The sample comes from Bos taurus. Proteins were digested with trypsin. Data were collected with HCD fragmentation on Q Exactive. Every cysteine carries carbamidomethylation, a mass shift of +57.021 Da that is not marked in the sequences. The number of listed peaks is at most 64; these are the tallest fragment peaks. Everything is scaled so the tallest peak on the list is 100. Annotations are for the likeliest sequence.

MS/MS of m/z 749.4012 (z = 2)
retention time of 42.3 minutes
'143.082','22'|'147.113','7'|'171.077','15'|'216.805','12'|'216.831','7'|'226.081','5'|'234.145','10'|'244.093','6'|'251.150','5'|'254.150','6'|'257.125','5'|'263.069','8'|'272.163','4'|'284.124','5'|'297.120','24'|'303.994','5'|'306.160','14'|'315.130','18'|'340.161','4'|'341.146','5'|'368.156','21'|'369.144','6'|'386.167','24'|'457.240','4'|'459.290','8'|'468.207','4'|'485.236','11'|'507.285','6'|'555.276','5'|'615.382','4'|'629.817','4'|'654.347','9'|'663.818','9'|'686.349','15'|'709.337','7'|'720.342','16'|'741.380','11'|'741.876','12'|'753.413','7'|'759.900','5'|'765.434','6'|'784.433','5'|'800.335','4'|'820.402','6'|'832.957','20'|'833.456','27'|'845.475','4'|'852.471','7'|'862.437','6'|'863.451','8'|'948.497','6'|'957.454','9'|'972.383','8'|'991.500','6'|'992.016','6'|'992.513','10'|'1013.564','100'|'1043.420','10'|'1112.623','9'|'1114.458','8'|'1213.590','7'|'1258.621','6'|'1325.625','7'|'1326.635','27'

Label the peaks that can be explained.
y1 +K 147.113, y4 +VVN 459.290, y6 +GV 615.382, y8 +TE 845.475, y10 +PA 1013.564, y10++ 507.285, y11 +V 1112.623, b2 +EN 244.093, b3 +A 315.130, b4 +A 386.167, b5 +V 485.236, b2-H2O 226.081, b3-H2O 297.120, b4-H2O 368.156, b4-NH3 369.144, b5-NH3 468.207, a5 457.240, internal NAA 257.125, internal PATEGV 555.276

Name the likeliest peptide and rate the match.
ENAAVPATEGVVVNK (very strong)
Apparently also in the isolation window: LSALAAGDGSGYTCR/2 at m/z 749.85, with b3 272.163, y7 800.335, y9 972.383, y10 1043.420, y11 1114.458